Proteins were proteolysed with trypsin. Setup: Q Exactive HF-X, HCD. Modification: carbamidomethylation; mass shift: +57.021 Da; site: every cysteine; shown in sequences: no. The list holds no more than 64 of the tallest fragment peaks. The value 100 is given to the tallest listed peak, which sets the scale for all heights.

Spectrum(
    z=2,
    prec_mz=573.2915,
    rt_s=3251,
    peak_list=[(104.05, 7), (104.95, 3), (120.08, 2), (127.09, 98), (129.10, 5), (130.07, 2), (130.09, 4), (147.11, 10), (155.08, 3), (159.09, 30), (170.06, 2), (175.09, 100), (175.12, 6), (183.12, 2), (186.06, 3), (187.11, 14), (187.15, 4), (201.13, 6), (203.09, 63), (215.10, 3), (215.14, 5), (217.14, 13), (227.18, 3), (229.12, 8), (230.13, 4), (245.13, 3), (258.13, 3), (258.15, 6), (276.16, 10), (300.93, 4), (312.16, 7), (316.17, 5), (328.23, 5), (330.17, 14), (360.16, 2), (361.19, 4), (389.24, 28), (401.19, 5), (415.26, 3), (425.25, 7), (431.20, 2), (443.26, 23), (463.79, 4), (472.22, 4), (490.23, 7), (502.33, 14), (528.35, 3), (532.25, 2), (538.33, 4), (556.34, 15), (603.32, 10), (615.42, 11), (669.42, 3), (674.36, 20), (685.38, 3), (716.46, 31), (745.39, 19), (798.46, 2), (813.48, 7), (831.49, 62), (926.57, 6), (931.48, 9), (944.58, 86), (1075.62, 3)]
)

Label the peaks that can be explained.
175.12 y1
361.19 y3
490.23 y4
603.32 y5
674.36 y6
745.39 y7
931.48 y8
215.10 b2
401.19 b3
472.22 b4
187.11 a2
159.09 immonium W

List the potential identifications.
{"DVWAALEADR": "very strong, 99%"}
Further peaks fit a co-eluting peptide: AMLDTLIIEK/2 at m/z 573.83, with y1 147.11, b2 203.09, y2 276.16, b3 316.17, y3 389.24, b4 431.20, y4 502.33, b5 532.25, y5 615.42, y6 716.46, y7 831.49, y8 944.58, y9 1075.62